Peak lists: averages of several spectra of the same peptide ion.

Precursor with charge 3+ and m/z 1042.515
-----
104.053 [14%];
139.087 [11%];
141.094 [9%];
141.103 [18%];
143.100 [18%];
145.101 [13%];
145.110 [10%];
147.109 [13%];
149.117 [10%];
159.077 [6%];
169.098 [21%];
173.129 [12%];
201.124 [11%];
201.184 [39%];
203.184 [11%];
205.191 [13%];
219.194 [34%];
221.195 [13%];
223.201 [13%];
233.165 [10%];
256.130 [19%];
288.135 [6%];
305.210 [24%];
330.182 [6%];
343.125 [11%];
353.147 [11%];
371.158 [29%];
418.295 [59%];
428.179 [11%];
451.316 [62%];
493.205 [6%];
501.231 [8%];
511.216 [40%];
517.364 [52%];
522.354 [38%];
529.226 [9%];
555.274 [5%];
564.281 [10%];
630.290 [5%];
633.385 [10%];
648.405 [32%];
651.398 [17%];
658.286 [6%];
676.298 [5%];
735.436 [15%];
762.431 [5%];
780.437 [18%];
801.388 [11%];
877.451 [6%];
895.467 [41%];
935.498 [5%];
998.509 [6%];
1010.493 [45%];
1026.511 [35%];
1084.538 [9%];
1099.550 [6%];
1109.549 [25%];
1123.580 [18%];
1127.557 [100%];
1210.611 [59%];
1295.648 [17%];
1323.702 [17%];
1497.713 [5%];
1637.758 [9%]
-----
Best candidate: (itraq8)-LVMSC(cam)MTPASDGTFISIDDEEAK(itraq8)
Confidence: confident, 99%
Not ruled out: none found
Modified residues: an iTRAQ 8-plex tag on the N-terminus, carbamidomethylation on C5 and an iTRAQ 8-plex tag on K23; Chemical formula: C119[13C]14H217N31[15N]2O46S3; Calculated monoisotopic mass: 3124.5228 Da; Bonds covered: 17 of 22; Protein match: NADH-quinone oxidoreductase subunit G (nuoG, P33602); Protein's organism: Escherichia coli
Identified fragments:
1127.557  b7
451.316  y1
418.295  b1
1210.611  y8
517.364  b2
1010.493  y6
895.467  b5
522.354  y2
1026.511  b6
648.405  b3
371.158  PASD internal
1109.549  b7-18
305.210  intact tag
169.098  PA internal
256.130  PAS internal
1123.580  y7
141.103  PA-28 internal
780.437  y4
1323.702  y9
1295.648  b9
651.398  y3
735.436  b4
104.053  M immonium
173.129  IS-28 internal
201.124  IS internal
428.179  PASDG internal
633.385  y3-18
1637.758  b13-18
529.226  PASDGT internal
1099.550  a7
159.077  AS internal
998.509  a6
877.451  b5-18
1497.713  b11
762.431  y4-18

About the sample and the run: Sample from Escherichia coli. Tandem mass spectra were obtained by HCD.